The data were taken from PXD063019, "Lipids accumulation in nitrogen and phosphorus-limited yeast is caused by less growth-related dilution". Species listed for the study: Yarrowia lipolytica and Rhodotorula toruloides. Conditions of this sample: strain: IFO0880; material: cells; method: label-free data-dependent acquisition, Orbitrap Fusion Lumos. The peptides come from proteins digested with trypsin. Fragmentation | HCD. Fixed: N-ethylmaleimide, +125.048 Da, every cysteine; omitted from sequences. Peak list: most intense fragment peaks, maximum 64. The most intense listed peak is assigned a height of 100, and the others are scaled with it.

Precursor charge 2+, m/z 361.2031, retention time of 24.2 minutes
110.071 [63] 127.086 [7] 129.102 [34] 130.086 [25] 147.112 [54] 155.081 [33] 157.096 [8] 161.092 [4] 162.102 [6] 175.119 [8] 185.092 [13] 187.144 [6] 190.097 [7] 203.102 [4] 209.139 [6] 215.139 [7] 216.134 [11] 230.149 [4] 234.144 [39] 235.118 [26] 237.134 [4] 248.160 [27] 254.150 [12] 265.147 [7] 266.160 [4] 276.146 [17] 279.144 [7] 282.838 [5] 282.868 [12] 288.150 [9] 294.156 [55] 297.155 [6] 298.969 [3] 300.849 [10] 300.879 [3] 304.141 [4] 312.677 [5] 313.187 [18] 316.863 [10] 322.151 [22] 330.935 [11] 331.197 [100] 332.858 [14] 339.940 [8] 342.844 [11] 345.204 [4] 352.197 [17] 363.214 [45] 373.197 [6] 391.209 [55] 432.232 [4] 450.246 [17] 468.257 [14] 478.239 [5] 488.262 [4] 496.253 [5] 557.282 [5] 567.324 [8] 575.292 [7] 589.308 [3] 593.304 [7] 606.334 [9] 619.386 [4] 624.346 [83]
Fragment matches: y1 +K 147.112; y2 +S 234.144; y3 +P 331.197; y4 +H 468.257; y5 +V 567.324; y6 +G 624.346; y6 2+ 312.677; b2 +PG 155.081; b3 +V 254.150; b4 +H 391.209; b5 +P 488.262; b6 +S 575.292; b6 2+ 288.150; y1-H2O 129.102; y1-NH3 130.086; y2-H2O 216.134; y3-H2O 313.187; y4-H2O 450.246; y6-H2O 606.334; b4-H2O 373.197; b6-H2O 557.282; b6-H2O 2+ 279.144; a2 127.086; a4 363.214; parent-H2O 2+ 352.197; int. GV 157.096; int. PS 185.092; int. VH-CO 209.139; int. HP 235.118; int. VH 237.134; int. GVH 294.156; int. HPS-H2O 304.141; int. HPS 322.151; H immonium 110.071
Sequences that fit: {"PGVHPSK": "confident, 99%"}
Calculated mass: 720.3919 Da
Matched intensity: 79%
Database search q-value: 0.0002
Neutral mass: 720.392 Da
Stretches of unproven order: none